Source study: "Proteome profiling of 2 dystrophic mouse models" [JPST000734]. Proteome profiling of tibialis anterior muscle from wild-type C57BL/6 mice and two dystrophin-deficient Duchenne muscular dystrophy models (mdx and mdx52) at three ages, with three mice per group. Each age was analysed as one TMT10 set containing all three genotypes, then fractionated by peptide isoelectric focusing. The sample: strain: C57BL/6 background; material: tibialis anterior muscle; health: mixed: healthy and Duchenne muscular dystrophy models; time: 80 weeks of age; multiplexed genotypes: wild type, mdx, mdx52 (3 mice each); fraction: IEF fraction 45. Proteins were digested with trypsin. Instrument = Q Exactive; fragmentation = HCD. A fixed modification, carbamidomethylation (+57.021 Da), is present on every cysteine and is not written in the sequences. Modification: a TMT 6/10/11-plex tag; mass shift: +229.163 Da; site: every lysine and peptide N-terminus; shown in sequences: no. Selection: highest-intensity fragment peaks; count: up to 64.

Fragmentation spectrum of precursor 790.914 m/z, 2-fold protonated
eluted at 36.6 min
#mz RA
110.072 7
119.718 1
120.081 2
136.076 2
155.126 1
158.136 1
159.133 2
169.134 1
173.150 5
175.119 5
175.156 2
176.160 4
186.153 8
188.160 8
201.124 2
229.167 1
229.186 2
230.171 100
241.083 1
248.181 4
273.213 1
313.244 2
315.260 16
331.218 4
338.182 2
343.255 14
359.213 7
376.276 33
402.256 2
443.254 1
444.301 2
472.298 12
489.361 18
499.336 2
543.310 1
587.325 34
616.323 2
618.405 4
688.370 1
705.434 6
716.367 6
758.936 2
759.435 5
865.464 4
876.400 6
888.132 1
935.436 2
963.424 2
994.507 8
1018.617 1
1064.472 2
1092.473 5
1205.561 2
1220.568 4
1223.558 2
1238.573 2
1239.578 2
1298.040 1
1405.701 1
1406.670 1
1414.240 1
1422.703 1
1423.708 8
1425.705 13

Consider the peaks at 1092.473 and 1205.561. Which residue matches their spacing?
The interval measures 113.088 and matches leucine or isoleucine (L/I), residue mass 113.084.

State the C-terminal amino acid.
Lysine (K).

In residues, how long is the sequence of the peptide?
The peptide is 9 residues long.

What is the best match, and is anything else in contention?
LEDECSELK (very high)

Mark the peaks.
230.171,whole tag
315.260,a1
343.255,b1
376.276,y1
444.301,a2
472.298,b2
489.361,y2
587.325,b3
618.405,y3
688.370,a4
705.434,y4
716.367,b4
865.464,y5
876.400,b5
935.436,a6
963.424,b6
994.507,y6
1064.472,a7
1092.473,b7
1205.561,b8
1220.568,y8-18
1238.573,y8
1239.578,y8 isotope

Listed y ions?
y1, y2, y3, y4, y5, y6 and y8.

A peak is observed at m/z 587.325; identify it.
m/z 587.325 = b3; the first 3 residues (LED), charge 1+.

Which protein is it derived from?
Myosin-2 (Myh2, G3UW82), residues 950 to 958; number of other genes with the same peptide: 7.

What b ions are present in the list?
b1, b2, b3, b4, b5, b6, b7 and b8.